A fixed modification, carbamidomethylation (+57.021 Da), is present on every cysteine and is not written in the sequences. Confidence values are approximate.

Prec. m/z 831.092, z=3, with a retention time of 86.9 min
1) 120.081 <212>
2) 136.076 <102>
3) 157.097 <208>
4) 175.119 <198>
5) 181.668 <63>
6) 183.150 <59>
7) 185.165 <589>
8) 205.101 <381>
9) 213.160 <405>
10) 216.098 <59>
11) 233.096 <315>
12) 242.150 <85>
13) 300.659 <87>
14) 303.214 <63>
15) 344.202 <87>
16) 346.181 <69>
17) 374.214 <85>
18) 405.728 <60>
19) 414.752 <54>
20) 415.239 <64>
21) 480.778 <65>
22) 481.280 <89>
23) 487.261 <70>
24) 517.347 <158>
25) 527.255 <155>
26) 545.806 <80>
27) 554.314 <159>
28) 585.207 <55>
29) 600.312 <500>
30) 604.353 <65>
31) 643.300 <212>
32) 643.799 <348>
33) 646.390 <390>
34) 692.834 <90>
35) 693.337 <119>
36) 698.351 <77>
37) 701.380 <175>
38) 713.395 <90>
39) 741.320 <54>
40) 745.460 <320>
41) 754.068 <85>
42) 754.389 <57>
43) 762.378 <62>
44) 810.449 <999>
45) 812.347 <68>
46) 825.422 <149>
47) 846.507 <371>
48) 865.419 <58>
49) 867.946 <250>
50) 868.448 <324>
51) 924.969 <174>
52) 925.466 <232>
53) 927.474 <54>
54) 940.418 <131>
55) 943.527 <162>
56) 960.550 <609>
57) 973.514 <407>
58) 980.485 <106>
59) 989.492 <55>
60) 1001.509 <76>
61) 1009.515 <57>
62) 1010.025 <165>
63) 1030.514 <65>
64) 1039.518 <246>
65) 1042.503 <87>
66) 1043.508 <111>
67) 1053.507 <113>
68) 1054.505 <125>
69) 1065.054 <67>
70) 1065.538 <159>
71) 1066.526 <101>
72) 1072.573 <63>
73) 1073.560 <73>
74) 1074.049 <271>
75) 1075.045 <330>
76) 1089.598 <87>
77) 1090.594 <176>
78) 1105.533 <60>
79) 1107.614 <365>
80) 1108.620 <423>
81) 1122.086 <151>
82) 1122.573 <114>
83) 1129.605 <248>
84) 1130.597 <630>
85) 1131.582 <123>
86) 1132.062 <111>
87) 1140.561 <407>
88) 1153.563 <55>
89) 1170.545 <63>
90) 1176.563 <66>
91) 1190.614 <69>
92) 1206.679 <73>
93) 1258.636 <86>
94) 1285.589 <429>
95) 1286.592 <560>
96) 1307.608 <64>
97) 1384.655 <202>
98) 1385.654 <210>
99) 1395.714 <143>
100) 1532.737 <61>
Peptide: TMIQARPEDAGDVFNTVETIKR (prob. 99%)
Calculated mass: 2490.2537 Da
Protein match: Probable fatty oxidation protein FadB (fadB, O53872)
Organism: Mycobacterium tuberculosis
Stretches of unproven order: T1-M2, A5-R6, P7-E8, A10-D12, T19-I20
Peak labels: 960.550 y8, 1286.592 b12+i, 1285.589 b12, 1108.620 y9+i, 646.390 y5, 205.101 a2, 846.507 y7, 1107.614 y9, 745.460 y6, 233.096 b2, 120.081 imm(F), 643.300 b12^2, 1385.654 b13+i, 1384.655 b13, 175.119 y1, 1090.594 y9-NH3, 701.380 b6, 943.527 y8-NH3, 554.314 y9^2, 517.347 y4, 825.422 precursor-NH3^3, 693.337 b13^2+i, 1043.508 b9+i, 692.834 b13^2, 1042.503 b9, 1089.598 y9-H2O, 545.806 y9-NH3^2, 1206.679 y10, 1073.560 y19^2, 346.181 b3, 480.778 y8^2, 415.239 y7-NH3^2, 303.214 y2, 1009.515 y18^2, 927.474 b8, 414.752 y7-H2O^2

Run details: The sample originates from Mycobacterium tuberculosis H37Rv. Digestion: trypsin. Spectrometer: Orbitrap Eclipse.